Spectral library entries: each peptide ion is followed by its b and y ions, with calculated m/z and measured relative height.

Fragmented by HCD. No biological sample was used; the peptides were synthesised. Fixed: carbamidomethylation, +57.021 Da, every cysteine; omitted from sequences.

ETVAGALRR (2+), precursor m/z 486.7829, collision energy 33
422.262 999 = y8(2+), 175.119 979 = y1
371.738 579 = y7(2+), 643.400 549 = y6
231.098 509 = b2, 572.363 410 = y5
322.204 240 = y6(2+), 798.447 230 = b8
742.468 170 = y7, 330.166 160 = b3
286.685 110 = y5(2+), 515.341 70 = y4
444.304 60 = y3, 331.220 40 = y2
258.174 30 = y4(2+), 401.203 30 = b4
529.262 20 = b6, 843.516 20 = y8

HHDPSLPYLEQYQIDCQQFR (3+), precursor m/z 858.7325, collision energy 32
687.321 999 = b6, 853.362 999 = y6
966.446 739 = y7, 1094.505 569 = y8
947.437 519 = b8, 738.335 450 = y5
392.690 360 = b7(2+), 1257.568 360 = y9
659.315 300 = b11(2+), 474.222 290 = b8(2+)
390.152 260 = b3, 1060.521 250 = b9
595.285 240 = b10(2+), 1189.564 230 = b10
530.764 200 = b9(2+), 275.125 180 = b2
322.187 180 = y2, 175.119 160 = y1
740.846 150 = b12(2+), 450.246 140 = y3
1317.622 140 = b11, 1385.627 120 = y10
578.305 110 = y4, 804.876 90 = b13(2+)
574.237 60 = b5, 944.438 60 = y14(2+)
1514.669 60 = y11, 1480.686 50 = b12
344.164 40 = b6(2+), 629.288 20 = y9(2+)
547.756 10 = y8(2+), 861.418 10 = b14(2+)

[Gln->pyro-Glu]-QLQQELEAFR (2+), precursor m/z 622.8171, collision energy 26
635.351 999 = y5, 353.182 949 = b3
522.267 899 = y4, 892.452 809 = y7
610.283 769 = b5, 764.394 699 = y6
393.224 689 = y3, 175.119 410 = y1
322.187 370 = y2, 481.241 350 = b4
225.123 250 = b2, 723.367 140 = b6
446.730 70 = y7(2+), 510.759 70 = y8(2+)